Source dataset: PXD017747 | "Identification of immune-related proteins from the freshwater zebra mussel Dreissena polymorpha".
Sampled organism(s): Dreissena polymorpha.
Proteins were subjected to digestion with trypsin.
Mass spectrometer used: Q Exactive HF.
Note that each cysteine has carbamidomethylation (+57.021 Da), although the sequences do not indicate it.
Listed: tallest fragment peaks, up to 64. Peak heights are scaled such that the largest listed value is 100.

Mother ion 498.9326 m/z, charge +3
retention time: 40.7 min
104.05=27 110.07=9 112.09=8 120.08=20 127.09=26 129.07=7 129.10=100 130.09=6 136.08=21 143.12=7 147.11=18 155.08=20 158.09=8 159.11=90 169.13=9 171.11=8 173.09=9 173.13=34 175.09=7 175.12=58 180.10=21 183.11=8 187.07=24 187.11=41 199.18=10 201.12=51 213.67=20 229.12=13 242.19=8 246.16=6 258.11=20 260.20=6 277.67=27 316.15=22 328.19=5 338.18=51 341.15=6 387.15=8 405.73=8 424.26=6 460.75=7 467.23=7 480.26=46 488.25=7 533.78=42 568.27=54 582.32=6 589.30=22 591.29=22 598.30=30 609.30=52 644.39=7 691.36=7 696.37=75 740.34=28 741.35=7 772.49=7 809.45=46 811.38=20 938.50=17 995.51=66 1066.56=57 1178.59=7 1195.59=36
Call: ISVEAGEIKTEYR
Conf.: 0.99
Lower-ranked matches: none
Modified residues: none; Molecular formula: C65H107N17O23; Explained intensity: 61%; Cleavages seen: 12 of 12; Observed mass: 1493.776 Da; Order not fixed by the main ion series: none
Annotation: 112.09 is Imm-R-NH3, 129.07 is int. AG, 136.08 is Imm-Y, 158.09 is y1-NH3, 159.11 is int. SV-CO, 173.13 is a2, 175.12 is y1, 183.11 is b2-H2O, 187.07 is int. GE, 187.11 is int. SV, 201.12 is b2, 229.12 is int. VE, 242.19 is int. IK, 258.11 is int. EAG, 316.15 is int. SVE, 338.18 is y2, 387.15 is int. EAGE, 460.75 is y7-H2O^2+, 467.23 is y3, 533.78 is y9^2+, 568.27 is y4, 589.30 is y10-H2O^2+, 598.30 is y10^2+, 691.36 is y12^2+, 696.37 is y5, 809.45 is y6, 938.50 is y7, 995.51 is y8, 1066.56 is y9, 1195.59 is y10
Probable co-eluting peptide: TPGKEAVAMESFAR, charge 3, m/z 498.59; its peaks: 246.16 is y2, 480.26 is y4, 609.30 is y5, 740.34 is y6, 811.38 is y7